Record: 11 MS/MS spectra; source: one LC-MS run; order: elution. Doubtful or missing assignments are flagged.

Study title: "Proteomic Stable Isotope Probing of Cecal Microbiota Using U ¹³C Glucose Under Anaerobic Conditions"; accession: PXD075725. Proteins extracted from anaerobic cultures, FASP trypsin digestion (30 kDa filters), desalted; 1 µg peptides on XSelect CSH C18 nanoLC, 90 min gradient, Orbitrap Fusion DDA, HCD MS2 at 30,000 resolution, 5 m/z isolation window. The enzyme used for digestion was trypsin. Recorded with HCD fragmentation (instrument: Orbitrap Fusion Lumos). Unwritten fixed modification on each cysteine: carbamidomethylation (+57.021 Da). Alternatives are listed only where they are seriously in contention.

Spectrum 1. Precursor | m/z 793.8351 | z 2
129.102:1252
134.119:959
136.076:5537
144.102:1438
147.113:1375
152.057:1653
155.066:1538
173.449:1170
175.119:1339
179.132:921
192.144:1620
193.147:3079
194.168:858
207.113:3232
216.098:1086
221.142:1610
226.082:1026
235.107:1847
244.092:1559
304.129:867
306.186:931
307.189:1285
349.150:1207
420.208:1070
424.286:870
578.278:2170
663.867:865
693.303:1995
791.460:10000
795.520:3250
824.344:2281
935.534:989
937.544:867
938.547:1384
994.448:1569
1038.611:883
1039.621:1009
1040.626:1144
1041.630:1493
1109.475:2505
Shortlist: no peptide assigned
Observed mass: 1585.656 Da

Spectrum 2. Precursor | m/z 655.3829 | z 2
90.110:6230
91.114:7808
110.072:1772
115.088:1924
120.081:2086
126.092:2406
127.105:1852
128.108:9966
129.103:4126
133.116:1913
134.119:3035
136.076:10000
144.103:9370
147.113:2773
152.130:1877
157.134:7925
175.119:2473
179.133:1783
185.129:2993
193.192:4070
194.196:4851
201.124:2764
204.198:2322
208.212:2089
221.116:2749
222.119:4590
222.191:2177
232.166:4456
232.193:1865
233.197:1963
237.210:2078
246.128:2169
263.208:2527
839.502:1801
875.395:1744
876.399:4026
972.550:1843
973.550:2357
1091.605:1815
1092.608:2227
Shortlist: no confident match
Observed mass: 1308.751 Da

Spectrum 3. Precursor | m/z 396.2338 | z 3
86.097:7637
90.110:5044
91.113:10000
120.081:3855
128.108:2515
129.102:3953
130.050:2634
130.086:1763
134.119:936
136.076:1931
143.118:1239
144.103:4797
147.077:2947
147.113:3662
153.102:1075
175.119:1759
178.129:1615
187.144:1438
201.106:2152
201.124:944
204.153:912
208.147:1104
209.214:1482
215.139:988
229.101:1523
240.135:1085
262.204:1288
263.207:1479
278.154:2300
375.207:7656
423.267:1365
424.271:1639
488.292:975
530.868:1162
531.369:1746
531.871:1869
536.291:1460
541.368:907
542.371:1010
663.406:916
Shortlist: no peptide assigned
Observed mass: 1185.680 Da

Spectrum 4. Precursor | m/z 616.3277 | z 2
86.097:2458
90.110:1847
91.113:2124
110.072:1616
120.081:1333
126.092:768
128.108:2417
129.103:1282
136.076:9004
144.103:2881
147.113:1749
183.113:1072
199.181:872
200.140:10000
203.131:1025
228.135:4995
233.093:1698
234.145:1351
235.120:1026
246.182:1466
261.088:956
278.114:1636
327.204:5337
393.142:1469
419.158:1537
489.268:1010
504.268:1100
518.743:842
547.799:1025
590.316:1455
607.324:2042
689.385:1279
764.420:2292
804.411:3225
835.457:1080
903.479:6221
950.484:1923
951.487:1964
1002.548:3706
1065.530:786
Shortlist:
1) HPFDQFIISK [moderate, 65%]
2) another sequence or form [very weak, 35%]
Observed mass: 1230.641 Da
Identified fragments:
mz,ion
86.097,imm L/I
110.072,imm H
120.081,imm F
129.103,y1-H2O
147.113,y1
234.145,y2
235.120,b2
547.799,y9 2+
607.324,prec-H2O 2+

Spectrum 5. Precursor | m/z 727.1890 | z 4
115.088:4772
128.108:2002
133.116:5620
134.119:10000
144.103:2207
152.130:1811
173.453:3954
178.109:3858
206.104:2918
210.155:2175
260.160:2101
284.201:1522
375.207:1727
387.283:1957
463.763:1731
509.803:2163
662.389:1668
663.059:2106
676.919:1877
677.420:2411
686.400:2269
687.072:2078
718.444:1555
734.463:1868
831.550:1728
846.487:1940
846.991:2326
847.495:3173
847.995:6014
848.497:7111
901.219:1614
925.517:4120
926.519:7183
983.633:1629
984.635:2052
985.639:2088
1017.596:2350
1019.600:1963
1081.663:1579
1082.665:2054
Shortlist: unidentified
Observed mass: 2904.727 Da

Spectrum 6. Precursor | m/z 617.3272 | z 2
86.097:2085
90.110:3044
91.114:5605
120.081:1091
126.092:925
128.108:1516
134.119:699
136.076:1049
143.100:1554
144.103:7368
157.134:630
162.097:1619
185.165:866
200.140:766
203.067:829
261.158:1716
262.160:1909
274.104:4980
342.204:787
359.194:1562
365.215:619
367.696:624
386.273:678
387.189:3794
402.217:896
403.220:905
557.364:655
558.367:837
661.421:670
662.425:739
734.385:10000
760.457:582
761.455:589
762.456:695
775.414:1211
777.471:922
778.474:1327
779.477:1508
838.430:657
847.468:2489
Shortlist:
1) SDAIIPVSEFR [moderate, 65%]
2) another sequence or form [very weak, 35%]
Observed mass: 1232.640 Da
Identified fragments:
mz,ion
86.097,imm L/I
120.081,imm F
203.067,b2
274.104,b3
359.194,a4
367.696,y6 2+
387.189,b4
734.385,y6
847.468,y7

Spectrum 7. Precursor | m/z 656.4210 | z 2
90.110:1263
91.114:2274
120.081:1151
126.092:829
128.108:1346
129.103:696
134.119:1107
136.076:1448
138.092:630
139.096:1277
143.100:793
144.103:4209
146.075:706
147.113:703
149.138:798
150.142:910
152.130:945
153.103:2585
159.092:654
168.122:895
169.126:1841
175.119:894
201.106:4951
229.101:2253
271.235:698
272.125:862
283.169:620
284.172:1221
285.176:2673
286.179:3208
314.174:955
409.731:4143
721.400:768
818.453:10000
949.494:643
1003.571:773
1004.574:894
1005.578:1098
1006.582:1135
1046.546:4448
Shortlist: unknown
Observed mass: 1310.827 Da

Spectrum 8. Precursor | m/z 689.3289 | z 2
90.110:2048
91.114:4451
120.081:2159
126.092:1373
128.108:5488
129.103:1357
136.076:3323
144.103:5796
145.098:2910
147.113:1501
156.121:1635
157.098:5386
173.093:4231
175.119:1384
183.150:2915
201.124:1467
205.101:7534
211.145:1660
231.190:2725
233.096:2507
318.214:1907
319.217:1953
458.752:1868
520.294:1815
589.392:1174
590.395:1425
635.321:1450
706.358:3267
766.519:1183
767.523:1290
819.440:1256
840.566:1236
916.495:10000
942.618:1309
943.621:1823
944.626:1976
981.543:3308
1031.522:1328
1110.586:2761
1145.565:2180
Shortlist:
1) TMNDPIADMLTR [very strong, 99%]
PTMs: none
Observed mass: 1376.643 Da
Residues the ladder does not order: T1-M2, M9-T11
Identified fragments:
mz,ion
175.119,y1
205.101,a2
233.096,b2
458.752,y8 2+
520.294,y4
635.321,y5
706.358,y6
819.440,y7
916.495,y8
1031.522,y9
1145.565,y10

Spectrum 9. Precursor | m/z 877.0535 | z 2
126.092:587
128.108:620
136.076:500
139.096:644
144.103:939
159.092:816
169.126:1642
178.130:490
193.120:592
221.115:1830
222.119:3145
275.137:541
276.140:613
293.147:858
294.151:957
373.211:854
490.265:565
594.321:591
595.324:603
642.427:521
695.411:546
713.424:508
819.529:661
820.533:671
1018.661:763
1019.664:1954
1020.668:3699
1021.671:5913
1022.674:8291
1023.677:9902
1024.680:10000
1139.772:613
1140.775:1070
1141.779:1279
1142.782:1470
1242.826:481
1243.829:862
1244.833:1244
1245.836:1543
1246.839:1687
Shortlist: unassigned
Observed mass: 1752.092 Da

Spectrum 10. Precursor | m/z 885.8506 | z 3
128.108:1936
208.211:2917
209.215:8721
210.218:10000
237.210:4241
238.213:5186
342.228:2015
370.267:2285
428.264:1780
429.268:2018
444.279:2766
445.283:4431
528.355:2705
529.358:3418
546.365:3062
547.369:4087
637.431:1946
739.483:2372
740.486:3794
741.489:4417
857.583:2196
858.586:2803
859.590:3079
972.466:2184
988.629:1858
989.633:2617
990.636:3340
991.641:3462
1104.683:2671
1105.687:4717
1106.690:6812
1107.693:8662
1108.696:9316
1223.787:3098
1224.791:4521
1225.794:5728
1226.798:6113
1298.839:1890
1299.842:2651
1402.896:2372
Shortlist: no reliable match
Observed mass: 2654.530 Da

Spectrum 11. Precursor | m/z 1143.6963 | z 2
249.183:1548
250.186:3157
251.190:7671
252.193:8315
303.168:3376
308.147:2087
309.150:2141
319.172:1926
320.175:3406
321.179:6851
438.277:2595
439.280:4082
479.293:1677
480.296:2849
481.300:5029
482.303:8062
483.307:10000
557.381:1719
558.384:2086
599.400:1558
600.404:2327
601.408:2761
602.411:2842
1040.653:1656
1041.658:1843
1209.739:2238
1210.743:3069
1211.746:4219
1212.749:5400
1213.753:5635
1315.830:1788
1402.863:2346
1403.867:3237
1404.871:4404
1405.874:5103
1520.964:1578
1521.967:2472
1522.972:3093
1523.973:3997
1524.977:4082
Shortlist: none found
Observed mass: 2285.378 Da